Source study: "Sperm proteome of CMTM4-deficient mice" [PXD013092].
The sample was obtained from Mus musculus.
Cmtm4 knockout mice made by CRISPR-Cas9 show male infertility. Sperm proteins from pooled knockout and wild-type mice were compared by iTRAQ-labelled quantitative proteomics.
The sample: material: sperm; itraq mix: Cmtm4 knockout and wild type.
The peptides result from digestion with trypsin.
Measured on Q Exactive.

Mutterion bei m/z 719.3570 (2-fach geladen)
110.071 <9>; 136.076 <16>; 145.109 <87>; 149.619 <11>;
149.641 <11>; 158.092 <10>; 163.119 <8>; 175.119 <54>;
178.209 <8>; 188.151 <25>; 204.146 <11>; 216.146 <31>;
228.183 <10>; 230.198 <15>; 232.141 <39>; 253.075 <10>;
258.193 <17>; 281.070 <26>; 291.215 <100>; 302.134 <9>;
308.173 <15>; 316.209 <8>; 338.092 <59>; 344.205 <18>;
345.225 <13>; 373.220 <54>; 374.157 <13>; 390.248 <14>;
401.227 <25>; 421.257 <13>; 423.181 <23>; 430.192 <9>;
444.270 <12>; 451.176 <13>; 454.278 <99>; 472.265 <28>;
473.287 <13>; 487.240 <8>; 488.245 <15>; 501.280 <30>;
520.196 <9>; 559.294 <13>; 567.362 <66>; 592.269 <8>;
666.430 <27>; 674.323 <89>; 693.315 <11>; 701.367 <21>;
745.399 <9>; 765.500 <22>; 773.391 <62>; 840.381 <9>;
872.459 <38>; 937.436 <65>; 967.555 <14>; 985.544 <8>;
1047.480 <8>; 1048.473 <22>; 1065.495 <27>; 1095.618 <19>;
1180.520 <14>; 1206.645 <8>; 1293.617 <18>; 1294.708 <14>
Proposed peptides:
#1 [iTRAQ4plex]-LDQPFTASSGDR - 0.99
Modifications: an iTRAQ 4-plex tag on the N-terminus
Precursor mass error: -1.6 ppm
Explained intensity: 29%
Cleavages seen: 7 of 11
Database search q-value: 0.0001
Interpreted peaks:
145.109 → cleaved tag
158.092 → y(1)-17
175.119 → y(1)
230.198 → a(1)
258.193 → b(1)
345.225 → a(2)
373.220 → b(2)
473.287 → a(3)
501.280 → b(3)
592.269 → y(6)
693.315 → y(7)
745.399 → b(5)
840.381 → y(8)
937.436 → y(9)
1047.480 → y(10)-18
1048.473 → y(10)-17
1065.495 → y(10)
1180.520 → y(11)